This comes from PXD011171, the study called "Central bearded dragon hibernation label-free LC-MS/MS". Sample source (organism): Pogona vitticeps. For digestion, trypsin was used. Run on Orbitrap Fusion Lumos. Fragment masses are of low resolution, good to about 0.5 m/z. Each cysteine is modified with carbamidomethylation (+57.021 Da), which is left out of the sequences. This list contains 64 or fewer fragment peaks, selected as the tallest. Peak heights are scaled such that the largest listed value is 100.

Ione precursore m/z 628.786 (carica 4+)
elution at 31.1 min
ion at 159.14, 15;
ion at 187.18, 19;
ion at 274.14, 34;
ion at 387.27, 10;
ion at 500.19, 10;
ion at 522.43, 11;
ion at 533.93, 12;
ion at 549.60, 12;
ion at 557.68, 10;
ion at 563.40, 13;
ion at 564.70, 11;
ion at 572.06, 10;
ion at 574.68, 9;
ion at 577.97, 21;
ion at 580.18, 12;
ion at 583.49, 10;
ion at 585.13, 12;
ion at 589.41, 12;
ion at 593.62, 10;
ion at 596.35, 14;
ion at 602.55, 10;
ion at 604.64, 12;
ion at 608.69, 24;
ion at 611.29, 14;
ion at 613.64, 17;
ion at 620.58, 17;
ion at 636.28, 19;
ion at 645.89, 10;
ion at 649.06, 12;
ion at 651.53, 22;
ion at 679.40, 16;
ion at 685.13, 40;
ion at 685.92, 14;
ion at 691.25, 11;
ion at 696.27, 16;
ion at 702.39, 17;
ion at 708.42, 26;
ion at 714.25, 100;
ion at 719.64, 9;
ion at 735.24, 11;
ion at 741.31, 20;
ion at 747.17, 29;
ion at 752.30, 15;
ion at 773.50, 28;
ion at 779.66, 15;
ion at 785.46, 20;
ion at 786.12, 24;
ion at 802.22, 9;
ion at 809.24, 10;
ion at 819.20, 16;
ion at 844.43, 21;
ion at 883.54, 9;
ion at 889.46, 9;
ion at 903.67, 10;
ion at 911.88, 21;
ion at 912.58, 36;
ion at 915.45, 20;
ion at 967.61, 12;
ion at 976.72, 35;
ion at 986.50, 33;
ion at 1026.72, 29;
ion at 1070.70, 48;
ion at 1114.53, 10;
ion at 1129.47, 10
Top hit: SADVSTEGETRQHQAAAHSNMER
Est. probability: 99%
PTMs: none; Share of listed intensity explained: 39%; Bond coverage: 14 of 22; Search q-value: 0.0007; Protein match: Xin actin-binding repeat-containing protein 2 isoform X1 (XIRP2, A0ABM5EXT8); Position in protein: 1819-1841; Taxon: Pogona vitticeps; Measured neutral mass: 2511.115 Da
Ion assignments:
159.14 → b2
274.14 → b3
387.27 → y6^2+
636.28 → y5
685.13 → y18^3+
714.25 → y19^3+
773.50 → y6
819.20 → y14^2+
844.43 → y7
883.54 → y15^2+
911.88 → y16^2+
915.45 → y8
976.72 → y17^2+
986.50 → y9
1070.70 → y19^2+
1114.53 → y10